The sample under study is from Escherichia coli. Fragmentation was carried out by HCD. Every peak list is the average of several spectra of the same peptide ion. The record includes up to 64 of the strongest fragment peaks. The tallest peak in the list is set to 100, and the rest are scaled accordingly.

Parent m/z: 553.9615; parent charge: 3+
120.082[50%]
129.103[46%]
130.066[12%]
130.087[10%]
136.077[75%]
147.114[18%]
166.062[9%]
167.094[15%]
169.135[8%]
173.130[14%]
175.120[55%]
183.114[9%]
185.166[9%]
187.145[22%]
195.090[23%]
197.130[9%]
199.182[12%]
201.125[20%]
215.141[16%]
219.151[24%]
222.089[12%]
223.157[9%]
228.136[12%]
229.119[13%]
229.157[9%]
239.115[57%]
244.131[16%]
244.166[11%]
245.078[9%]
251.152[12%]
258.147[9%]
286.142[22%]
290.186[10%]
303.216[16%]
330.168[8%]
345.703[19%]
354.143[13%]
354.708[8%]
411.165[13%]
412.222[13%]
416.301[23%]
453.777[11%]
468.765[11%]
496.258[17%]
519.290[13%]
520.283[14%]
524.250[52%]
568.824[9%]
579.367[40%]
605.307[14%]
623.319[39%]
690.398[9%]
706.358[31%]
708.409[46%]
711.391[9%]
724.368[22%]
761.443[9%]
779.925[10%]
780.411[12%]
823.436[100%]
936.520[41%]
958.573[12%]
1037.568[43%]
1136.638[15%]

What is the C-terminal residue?
Arginine, R.

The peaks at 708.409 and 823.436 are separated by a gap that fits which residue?
Delta = 115.027; match: aspartate (D) (residue mass 115.027).

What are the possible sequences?
THDGIVTLDEYLKR - almost certain

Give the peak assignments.
ion	m/z
immonium Y	136.077
VT-CO internal	173.130
y_1	175.120
VT-H2O internal	183.114
TL-CO internal	187.145
TL-H2O internal	197.130
VT internal	201.125
TL internal	215.141
LD internal	229.119
b_2	239.115
DE internal	245.078
DGI internal	286.142
y_4^2+	290.186
y_2	303.216
TLD internal	330.168
y_5-H2O^2+	345.703
b_3	354.143
y_5^2+	354.708
b_4	411.165
y_6^2+	412.222
y_3	416.301
y_7^2+	468.765
a_5	496.258
y_8^2+	519.290
y_13^3+	520.283
b_5	524.250
y_9^2+	568.824
y_4	579.367
b_6-H2O	605.307
b_6	623.319
y_5-H2O	690.398
b_7-H2O	706.358
y_5	708.409
y_12^2+	711.391
b_7	724.368
y_13^2+	779.925
y_6	823.436
y_7	936.520
y_8	1037.568
y_9	1136.638